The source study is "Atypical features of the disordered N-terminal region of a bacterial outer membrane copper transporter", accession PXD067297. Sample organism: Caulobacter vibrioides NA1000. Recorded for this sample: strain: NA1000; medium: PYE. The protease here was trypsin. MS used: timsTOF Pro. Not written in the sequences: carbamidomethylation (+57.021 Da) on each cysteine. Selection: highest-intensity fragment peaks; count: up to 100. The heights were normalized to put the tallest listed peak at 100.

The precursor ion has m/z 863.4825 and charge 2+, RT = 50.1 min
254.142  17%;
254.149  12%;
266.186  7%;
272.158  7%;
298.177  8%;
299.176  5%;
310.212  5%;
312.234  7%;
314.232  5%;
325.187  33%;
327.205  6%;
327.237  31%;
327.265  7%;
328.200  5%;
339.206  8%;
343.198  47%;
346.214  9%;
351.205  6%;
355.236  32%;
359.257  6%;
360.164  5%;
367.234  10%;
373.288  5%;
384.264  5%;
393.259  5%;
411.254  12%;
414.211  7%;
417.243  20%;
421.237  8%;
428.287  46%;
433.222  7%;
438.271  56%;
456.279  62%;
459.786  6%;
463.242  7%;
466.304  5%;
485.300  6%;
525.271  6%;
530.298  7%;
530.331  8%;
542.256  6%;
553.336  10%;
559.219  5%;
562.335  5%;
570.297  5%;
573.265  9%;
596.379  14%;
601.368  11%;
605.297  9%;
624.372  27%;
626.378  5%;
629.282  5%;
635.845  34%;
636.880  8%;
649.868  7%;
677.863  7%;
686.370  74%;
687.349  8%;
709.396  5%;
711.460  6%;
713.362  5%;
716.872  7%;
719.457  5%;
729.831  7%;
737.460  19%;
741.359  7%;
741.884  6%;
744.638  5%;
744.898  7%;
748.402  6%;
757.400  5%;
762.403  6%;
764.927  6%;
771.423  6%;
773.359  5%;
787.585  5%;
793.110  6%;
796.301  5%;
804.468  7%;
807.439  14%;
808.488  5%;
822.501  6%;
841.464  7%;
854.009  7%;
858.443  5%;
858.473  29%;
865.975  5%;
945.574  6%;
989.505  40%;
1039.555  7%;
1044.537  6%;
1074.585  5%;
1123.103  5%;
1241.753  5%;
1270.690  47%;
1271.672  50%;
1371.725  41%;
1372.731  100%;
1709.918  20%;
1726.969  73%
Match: IAGITPAIMEQALAQAK
P(correct): 99%
Alternative assignments: none close
PTMs: none | Formula: C76H132N20O23S | Monoisotopic mass: 1724.9495 Da | Mass error: +0.6 ppm | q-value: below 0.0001 | Measured neutral mass: 1724.950 Da
Annotated peaks: {"346.214": "y3", "417.243": "y4", "530.331": "y5", "601.368": "y6", "858.473": "y8", "989.505": "y9", "1270.690": "y12", "635.845": "y12^2", "1371.725": "y13", "686.370": "y13^2", "771.423": "y15^2", "355.236": "b4", "456.279": "b5", "553.336": "b6", "624.372": "b7", "737.460": "b8", "328.200": "y3-H2O", "677.863": "y13-NH3^2", "762.403": "y15-H2O^2", "438.271": "b5-H2O", "719.457": "b8-H2O", "428.287": "a5", "596.379": "a7", "343.198": "int AGIT"}